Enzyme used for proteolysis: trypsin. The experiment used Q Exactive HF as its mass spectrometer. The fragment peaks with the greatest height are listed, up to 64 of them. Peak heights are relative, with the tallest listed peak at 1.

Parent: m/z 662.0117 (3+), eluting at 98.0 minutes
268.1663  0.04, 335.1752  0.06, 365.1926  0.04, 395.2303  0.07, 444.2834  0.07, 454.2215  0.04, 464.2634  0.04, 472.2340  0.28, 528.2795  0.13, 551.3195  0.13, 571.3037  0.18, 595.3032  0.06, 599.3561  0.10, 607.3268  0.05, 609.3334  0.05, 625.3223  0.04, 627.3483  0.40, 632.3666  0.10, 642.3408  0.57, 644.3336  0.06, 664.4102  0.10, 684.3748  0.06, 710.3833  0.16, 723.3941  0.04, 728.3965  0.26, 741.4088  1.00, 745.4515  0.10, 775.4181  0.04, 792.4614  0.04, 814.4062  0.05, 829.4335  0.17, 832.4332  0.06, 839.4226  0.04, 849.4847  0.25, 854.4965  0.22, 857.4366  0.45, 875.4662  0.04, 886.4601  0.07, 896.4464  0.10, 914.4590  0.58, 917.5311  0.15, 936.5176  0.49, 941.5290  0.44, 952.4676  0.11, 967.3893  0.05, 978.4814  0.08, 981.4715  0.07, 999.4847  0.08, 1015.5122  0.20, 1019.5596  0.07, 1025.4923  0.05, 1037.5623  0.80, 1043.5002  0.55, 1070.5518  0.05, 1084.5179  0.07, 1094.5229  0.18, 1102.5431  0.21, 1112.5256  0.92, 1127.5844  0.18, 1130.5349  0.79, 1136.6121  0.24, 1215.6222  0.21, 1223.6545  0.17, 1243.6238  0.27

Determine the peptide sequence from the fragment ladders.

The precursor at m/z 662.0117 with charge 3+ has a neutral mass of 1983.013 Da.

y ladder (C-terminus first), start = water + proton (19.018):
y ion 335.1752: +316.1574 = a gap, not read here
y ion 472.2340: +137.0588 = H
y ion 571.3037: +99.0697 = V
y ion 642.3408: +71.0371 = A
y ion 741.4088: +99.0680 = V
y ion 854.4965: +113.0877 = L/I
y ion 941.5290: +87.0325 = S
y ion 1127.5844: +186.0554 = a gap, perhaps A + D, or E + G
Last y -> MH+ (whole peptide): 856.44 = a gap, not read here

Start at 1.007 (a proton) and follow the b series from the N-terminus:
b ion 528.2795: +527.2722 = a gap, not read here
b ion 627.3483: +99.0688 = V
b ion 728.3965: +101.0482 = T
b ion 857.4366: +129.0401 = E
b ion 914.4590: +57.0224 = G
b ion 1043.5002: +129.0412 = E
b ion 1130.5349: +87.0347 = S
b ion 1243.6238: +113.0889 = L/I

These singly charged ions give only part of the sequence: [527.2722]VTEGESLVAVH[316.1574]. L stands for leucine or isoleucine, which have the same mass.

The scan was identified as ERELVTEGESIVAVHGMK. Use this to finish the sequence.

Gap 527.2722 -> EREL (527.270)
Gap 316.1574 -> GMK (316.157)
Peptide mass: 1983.010 Da (calculated).

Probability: 0.99
Peak annotations: 335.1752 [y3]; 365.1926 [internal AVHG]; 454.2215 [y4-H2O]; 472.2340 [y4]; 528.2795 [b4]; 571.3037 [y5]; 599.3561 [a5]; 609.3334 [b5-H2O]; 627.3483 [b5]; 642.3408 [y6]; 710.3833 [b6-H2O]; 728.3965 [b6]; 741.4088 [y7]; 839.4226 [b7-H2O]; 854.4965 [y8]; 857.4366 [b7]; 886.4601 [a8]; 896.4464 [b8-H2O]; 914.4590 [b8]; 941.5290 [y9]; 1015.5122 [a9]; 1025.4923 [b9-H2O]; 1043.5002 [b9]; 1102.5431 [a10]; 1112.5256 [b10-H2O]; 1127.5844 [y11]; 1130.5349 [b10]; 1215.6222 [a11]; 1243.6238 [b11]
Probable second peptide in the scan: VSVTSGQLGVFTK, charge 2, m/z 661.87; its peaks: 395.2303 [y3]; 551.3195 [y5]; 792.4614 [y7]; 849.4847 [y8]; 936.5176 [y9]; 1037.5623 [y10]